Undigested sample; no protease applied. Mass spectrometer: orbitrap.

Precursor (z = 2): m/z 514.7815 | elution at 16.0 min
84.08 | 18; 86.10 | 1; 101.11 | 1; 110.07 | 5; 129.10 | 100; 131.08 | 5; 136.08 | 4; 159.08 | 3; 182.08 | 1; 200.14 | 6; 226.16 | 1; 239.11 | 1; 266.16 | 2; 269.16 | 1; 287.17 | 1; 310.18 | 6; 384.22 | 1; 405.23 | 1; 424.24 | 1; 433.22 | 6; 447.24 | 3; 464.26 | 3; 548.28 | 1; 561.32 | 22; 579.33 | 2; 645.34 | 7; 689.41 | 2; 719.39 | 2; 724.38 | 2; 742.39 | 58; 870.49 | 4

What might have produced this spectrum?
SAKPPTHKY, 0.99

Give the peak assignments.
84.08: immonium K-NH3 | 101.11: immonium K | 110.07: immonium H | 131.08: a2 | 136.08: immonium Y | 159.08: b2 | 182.08: y1 | 269.16: b3-H2O | 287.17: b3 | 310.18: y2 | 384.22: b4 | 424.24: b8^2 | 433.22: PPTH internal | 447.24: y3 | 464.26: PTHK internal | 548.28: y4 | 561.32: PPTHK internal | 645.34: y5 | 719.39: b7 | 724.38: y6-H2O | 742.39: y6 | 870.49: y7

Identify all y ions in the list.
y1, y2, y3, y4, y5, y6 and y7.

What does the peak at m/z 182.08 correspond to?
The signal at m/z 182.08 is annotated y1: the last residue (Y), charge 1+.